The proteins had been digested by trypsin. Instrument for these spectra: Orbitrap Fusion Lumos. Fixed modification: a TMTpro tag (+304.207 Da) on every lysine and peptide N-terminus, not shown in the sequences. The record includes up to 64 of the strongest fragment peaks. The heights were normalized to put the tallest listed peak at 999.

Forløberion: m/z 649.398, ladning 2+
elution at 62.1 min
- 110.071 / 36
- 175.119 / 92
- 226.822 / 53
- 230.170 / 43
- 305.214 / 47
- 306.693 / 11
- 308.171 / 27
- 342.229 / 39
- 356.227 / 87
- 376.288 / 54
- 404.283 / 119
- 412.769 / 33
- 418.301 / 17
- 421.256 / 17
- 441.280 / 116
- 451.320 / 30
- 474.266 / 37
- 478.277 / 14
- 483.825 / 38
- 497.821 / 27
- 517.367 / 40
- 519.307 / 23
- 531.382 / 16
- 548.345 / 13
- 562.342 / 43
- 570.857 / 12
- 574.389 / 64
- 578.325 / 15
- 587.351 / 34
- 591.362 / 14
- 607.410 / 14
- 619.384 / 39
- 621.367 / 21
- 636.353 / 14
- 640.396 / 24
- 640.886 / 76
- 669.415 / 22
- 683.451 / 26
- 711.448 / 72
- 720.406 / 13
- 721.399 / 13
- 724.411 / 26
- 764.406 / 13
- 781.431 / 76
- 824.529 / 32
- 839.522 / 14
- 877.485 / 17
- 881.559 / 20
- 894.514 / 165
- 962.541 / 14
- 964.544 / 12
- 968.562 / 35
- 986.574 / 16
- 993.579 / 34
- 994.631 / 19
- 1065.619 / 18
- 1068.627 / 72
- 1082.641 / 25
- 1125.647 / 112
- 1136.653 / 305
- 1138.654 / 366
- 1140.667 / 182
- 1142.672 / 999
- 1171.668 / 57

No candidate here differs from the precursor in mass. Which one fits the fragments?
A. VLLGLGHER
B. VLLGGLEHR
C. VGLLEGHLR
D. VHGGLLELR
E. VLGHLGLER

Option E. b and y ions matched in the spectrum: 8 for A, 6 for B, 6 for C, 6 for D and 18 for E.

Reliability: 0.99
Fragment annotation:
175.119	y1
474.266	y4
587.351	y5
724.411	y6
781.431	y7
894.514	y8
404.283	b1
517.367	b2
574.389	b3
711.448	b4
356.227	b4(2+)
824.529	b5
412.769	b5(2+)
881.559	b6
441.280	b6(2+)
994.631	b7
497.821	b7(2+)
562.342	b8(2+)
764.406	y7-17
877.485	y8-17
376.288	a1
683.451	a4
640.396	p-18(2+)
640.886	p-17(2+)
308.171	internal-LGH
421.256	internal-LGHL
110.071	imm(H)
305.214	tag ion